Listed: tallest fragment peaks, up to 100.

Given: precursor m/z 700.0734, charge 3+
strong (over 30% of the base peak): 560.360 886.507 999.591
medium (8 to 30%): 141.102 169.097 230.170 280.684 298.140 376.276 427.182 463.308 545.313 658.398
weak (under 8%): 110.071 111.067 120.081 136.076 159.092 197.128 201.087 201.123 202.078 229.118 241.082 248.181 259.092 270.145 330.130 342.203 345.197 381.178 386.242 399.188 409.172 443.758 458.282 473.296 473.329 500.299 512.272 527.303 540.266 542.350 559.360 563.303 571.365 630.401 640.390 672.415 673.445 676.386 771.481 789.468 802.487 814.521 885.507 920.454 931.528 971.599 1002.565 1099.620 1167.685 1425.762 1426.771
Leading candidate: no reliable match

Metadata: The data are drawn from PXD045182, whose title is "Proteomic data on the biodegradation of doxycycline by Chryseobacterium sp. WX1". This sample is of Chryseobacterium sp. P567 origin. The sample: strain: WX1; material: cells; time: 24 h; medium: doxycycline degradation medium. Digestion was done with trypsin. The measurements used Orbitrap Exploris 480 as the mass spectrometer and HCD for fragmentation.